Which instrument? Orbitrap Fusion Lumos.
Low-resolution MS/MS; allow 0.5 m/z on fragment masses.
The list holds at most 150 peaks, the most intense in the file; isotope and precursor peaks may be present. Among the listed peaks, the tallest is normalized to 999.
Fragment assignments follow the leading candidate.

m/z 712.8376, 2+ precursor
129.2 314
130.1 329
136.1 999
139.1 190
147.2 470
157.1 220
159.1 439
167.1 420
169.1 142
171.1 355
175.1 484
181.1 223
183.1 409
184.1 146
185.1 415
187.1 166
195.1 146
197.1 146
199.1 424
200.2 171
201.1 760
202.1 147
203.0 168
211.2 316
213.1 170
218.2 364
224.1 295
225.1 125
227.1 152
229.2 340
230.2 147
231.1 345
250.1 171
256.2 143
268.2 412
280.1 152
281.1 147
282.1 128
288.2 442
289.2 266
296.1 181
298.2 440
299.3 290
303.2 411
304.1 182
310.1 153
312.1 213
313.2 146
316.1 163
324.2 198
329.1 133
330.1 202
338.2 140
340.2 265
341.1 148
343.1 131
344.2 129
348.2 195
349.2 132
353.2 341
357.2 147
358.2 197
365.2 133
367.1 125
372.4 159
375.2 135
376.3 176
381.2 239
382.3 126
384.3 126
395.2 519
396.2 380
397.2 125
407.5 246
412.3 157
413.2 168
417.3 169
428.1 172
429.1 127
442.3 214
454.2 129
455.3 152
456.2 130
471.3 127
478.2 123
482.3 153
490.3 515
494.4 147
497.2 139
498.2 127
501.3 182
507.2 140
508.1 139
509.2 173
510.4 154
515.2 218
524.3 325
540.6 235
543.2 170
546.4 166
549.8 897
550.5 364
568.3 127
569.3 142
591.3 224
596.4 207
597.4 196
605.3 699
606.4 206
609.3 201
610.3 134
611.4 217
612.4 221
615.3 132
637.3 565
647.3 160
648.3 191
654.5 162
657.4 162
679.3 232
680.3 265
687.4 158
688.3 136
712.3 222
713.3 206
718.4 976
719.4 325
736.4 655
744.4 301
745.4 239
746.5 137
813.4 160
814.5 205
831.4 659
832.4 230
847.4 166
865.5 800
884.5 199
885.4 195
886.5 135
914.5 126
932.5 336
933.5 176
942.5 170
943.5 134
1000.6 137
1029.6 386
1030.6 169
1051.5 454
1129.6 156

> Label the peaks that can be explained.
147.2,y(1)
218.2,y(2)
289.2,y(3)
376.3,y(4)
490.3,y(5)
605.3,y(6)
303.2,y(6)(2+)
718.4,y(7)
831.4,y(8)
932.5,y(9)
1029.6,y(10)
229.2,b(2)
129.2,y(1)-H2O
358.2,y(4)-H2O
813.4,y(8)-H2O
914.5,y(9)-H2O
549.8,y(11)-H3PO4(2+)
211.2,b(2)-H2O
298.2,b(3)-H3PO4
395.2,b(4)-H3PO4
609.3,b(6)-H3PO4
201.1,a(2)
606.4,y(6)+i
719.4,y(7)+i
832.4,y(8)+i
933.5,y(9)+i
1030.6,y(10)+i

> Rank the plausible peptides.
DLS(+79.97)PTLLDNSAAK, probability 99%